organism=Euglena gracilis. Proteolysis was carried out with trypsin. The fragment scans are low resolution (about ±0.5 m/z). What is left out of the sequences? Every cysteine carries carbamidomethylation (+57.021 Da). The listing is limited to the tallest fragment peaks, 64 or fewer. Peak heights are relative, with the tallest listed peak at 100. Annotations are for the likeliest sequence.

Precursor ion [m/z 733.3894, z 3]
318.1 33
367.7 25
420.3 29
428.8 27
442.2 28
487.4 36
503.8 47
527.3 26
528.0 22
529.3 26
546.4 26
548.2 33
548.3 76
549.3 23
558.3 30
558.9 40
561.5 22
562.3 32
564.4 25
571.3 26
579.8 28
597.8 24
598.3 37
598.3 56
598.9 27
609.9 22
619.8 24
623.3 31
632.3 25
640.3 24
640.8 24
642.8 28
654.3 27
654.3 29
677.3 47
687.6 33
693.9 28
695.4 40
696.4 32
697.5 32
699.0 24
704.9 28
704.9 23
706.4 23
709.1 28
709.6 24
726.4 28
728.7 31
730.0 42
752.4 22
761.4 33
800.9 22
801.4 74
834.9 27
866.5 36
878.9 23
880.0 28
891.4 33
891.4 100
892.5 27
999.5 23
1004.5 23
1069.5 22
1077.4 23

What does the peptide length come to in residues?
The peptide is 17 residues long.

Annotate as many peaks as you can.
{"548.3": "y(4)", "677.3": "y(5) +E", "891.4": "y(7) +TL", "1004.5": "y(8) +I", "801.4": "y(12)^2", "878.9": "y(13)^2 +R", "999.5": "y(15)^2 +QL", "442.2": "b(4)", "598.3": "b(5) +R", "695.4": "b(6) +P", "597.8": "b(9)^2 +K[+114.0429]EQ", "654.3": "b(10)^2 +I", "704.9": "b(11)^2 +T", "761.4": "b(12)^2 +L", "752.4": "y(11)^2 or b(12)-H2O^2", "549.3": "y(4) isotope", "892.5": "y(7) isotope"}

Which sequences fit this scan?
- AEQLRPK[+114.0429]EQITLEPFER: confident

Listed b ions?
b4, b5, b6, b9, b10, b11 and b12.

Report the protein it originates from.
rRNA 2'-O-methyltransferase fibrillarin (Nop1p, Q9ZSE3), residues 249 to 265.

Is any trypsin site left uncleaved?
Zero missed sites.

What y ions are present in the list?
y4, y5, y7, y8, y12, y13 and y15.